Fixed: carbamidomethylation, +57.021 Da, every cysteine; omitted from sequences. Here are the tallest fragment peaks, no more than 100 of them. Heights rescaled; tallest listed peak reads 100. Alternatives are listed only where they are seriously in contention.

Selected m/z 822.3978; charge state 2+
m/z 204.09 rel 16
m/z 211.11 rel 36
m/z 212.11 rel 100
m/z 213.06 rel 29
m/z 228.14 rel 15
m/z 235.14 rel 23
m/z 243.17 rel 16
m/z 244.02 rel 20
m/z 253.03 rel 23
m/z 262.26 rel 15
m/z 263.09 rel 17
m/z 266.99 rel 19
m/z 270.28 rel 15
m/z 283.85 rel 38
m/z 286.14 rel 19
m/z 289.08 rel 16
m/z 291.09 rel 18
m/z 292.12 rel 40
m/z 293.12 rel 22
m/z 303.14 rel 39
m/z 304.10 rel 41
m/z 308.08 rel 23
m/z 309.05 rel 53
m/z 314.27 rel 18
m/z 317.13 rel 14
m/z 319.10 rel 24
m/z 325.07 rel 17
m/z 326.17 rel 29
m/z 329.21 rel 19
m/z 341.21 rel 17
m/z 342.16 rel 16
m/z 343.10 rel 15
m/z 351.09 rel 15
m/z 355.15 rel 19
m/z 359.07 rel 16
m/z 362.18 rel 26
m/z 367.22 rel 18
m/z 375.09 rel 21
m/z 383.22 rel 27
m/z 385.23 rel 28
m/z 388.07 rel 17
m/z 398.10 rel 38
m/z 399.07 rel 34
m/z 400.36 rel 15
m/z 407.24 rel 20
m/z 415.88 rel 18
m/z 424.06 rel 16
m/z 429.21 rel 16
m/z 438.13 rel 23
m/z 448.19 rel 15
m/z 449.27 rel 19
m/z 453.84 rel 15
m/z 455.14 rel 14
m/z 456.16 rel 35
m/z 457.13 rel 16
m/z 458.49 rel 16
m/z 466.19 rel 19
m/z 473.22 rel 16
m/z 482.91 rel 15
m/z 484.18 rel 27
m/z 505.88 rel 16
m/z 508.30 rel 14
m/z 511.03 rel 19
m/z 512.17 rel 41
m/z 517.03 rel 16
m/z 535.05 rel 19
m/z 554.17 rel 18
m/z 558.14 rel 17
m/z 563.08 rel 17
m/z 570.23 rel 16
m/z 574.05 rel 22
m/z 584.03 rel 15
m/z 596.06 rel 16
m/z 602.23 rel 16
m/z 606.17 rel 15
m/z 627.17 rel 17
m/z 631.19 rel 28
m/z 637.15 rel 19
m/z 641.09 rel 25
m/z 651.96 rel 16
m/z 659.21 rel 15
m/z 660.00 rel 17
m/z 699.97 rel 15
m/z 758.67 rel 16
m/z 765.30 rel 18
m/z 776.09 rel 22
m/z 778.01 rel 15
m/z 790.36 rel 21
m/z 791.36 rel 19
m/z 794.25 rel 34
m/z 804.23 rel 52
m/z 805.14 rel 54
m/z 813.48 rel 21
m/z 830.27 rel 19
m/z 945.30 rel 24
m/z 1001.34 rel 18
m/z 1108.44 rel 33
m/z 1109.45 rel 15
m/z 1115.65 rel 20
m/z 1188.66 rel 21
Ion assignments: y2 +GK (204.09), y3 +D (319.10), y4 +H (456.16), y5 +N (570.23), y7 +FL (830.27), y8 +D (945.30), y8²⁺ (473.22), y9 +Y (1108.44), y13²⁺ (765.30), b2 +NP (212.11), b3 +N (326.17), y4-H2O (438.13), b3-H2O (308.08), b3-NH3 (309.05), prec-H2O²⁺ (813.48), y9 isotope (1109.45)
Leading candidate: NPNPLYDFLNHDGK (near certain, 99%)
Calculated mass: 1642.7740 Da | Share of listed intensity explained: 21% | Backbone bonds with an ion: 10 of 13 | From protein: SPbeta prophage-derived uncharacterized protein YopK (yopK, O31927) | Location: 30-43 | Protein's organism: Bacillus subtilis | Order not fixed by the main ion series: P4-L5, F8-L9, G13-K14

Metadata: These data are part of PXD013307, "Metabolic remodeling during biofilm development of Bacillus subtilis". Sample source (organism): Bacillus subtilis subsp. subtilis NCIB 3610 = ATCC 6051 = DSM 10. Sample details: strain: NCIB 3610; material: pellicle biofilm cells; time: 28 h. The protein sample was treated with trypsin for digestion. The technique used to fragment the peptides was HCD. Fragment m/z values are accurate only to about 0.5.